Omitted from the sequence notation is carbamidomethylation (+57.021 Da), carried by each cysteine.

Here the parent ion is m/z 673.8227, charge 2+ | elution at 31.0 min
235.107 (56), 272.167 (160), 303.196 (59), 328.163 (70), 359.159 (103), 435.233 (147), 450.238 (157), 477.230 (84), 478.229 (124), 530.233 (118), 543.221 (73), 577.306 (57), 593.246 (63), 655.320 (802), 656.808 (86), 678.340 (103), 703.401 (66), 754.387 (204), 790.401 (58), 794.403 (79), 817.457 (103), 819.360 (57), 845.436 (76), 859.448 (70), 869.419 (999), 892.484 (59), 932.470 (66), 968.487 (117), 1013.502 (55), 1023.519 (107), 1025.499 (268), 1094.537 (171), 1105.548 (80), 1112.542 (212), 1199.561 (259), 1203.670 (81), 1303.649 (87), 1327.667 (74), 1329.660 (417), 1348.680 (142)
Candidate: FSSGVDVGYYPR (prob. 0.99)
Mods: none
Chemical formula: C62H87N15O19
Error: +0.4 ppm
Explained intensity: 58%
Bonds covered: 9 of 11
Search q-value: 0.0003
Precursor neutral mass: 1345.631 Da
Order taken from the database: G8-Y9, P11-R12
Explained peaks:
235.107 56 b2
272.167 160 y2
303.196 59 ?
328.163 70 ?
359.159 103 ?
435.233 147 y3
450.238 157 ?
477.230 84 ?
478.229 124 b5
530.233 118 ?
543.221 73 ?
577.306 57 ?
593.246 63 b6
655.320 802 y5
656.808 86 ?
678.340 103 ?
703.401 66 ?
754.387 204 y6
790.401 58 ?
794.403 79 ?
817.457 103 ?
819.360 57 ?
845.436 76 ?
859.448 70 ?
869.419 999 y7
892.484 59 ?
932.470 66 ?
968.487 117 y8
1013.502 55 ?
1023.519 107 ?
1025.499 268 y9
1094.537 171 y10-H2O
1105.548 80 ?
1112.542 212 y10
1199.561 259 y11
1203.670 81 ?
1303.649 87 ?
1327.667 74 ?
1329.660 417 ?
1348.680 142 ?

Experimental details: Material from Flavobacterium johnsoniae was analysed. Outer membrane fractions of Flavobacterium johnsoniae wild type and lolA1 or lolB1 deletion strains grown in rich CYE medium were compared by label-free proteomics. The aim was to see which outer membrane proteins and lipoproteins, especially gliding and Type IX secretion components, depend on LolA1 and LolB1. Proteins were proteolysed with trypsin. Spectra from timsTOF Pro.